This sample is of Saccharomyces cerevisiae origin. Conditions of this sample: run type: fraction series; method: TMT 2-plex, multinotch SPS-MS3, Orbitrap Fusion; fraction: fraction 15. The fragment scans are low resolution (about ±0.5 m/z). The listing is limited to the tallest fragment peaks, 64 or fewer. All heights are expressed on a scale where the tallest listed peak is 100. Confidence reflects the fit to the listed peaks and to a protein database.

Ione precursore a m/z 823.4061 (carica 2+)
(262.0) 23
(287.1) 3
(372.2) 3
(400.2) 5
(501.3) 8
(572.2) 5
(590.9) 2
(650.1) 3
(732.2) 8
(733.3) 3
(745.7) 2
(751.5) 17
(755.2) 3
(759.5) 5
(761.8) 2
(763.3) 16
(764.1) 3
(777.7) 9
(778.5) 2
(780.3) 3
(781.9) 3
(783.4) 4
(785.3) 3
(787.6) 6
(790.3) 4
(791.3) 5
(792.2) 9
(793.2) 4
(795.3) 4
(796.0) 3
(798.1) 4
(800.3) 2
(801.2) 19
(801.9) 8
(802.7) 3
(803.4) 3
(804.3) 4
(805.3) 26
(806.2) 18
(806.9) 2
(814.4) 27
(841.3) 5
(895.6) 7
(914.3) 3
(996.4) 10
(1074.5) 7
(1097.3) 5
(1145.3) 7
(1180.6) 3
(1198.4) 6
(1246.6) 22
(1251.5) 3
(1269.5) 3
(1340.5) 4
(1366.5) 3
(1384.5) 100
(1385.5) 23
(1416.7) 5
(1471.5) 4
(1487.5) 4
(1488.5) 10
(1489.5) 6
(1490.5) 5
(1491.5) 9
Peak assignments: y2 (262.0), b1 (287.1), a2 (372.2), b2 (400.2), b3 (501.3), b4 (572.2), y6 (650.1), b5 (732.2), y7 (751.5), parent-H2O 2+ (814.4), b6 (895.6), y8 (914.3), b7 (996.4), y9 (1074.5), b8 (1097.3), y10 (1145.3), b9-H2O (1180.6), b9 (1198.4), y11 (1246.6), b10-H2O (1251.5), b10 (1269.5), b11-H2O (1366.5), b11 (1384.5), b11 M+1 (1385.5), b12 (1471.5)
Candidate: [+229.1629]-GITAC[+57.0215]YTTTADSR [almost certain, 99%]
Elemental formula: C65[13C]4H113N18[15N]O25S
Monoisotopic mass: 1644.7980 Da
Intensity explained: 57%
Bond coverage: 12 of 12
Precursor neutral mass: 1644.798 Da
Residues whose order the peaks leave open: none